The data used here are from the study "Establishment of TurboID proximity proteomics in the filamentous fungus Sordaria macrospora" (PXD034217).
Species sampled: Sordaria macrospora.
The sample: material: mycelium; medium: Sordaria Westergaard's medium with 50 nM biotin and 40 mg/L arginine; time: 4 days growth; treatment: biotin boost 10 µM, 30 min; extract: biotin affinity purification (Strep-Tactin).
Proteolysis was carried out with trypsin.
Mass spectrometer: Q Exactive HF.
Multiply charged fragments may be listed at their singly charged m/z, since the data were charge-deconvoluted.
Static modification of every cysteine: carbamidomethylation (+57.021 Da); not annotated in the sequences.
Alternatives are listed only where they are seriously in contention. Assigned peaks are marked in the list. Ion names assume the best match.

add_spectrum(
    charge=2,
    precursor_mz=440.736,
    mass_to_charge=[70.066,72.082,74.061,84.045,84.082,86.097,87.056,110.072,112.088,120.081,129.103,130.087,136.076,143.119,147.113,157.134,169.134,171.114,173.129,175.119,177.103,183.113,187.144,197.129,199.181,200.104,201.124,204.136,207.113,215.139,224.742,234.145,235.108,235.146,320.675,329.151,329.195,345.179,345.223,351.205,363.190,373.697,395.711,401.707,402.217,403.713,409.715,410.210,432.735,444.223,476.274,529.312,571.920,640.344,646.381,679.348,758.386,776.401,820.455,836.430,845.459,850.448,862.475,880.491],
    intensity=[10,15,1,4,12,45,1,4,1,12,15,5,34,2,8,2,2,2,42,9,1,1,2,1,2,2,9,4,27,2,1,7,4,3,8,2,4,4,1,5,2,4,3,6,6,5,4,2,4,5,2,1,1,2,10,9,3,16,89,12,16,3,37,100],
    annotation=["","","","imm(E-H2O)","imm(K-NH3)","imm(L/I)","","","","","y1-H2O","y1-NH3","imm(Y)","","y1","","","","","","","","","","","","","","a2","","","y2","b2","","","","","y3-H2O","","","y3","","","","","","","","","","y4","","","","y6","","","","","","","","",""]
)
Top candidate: AYGLIESK (confidence 90%)
Modifications: none; Elemental formula: C40H65N9O13; Backbone bonds with an ion: 5 of 7; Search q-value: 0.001; Source protein: Leukotriene A(4) hydrolase (SMACR_06601, A0A8S9A0U2); Protein's organism: Sordaria macrospora; Precursor neutral mass: 879.457 Da; Residues the ladder does not order: A1-Y2, G3-L4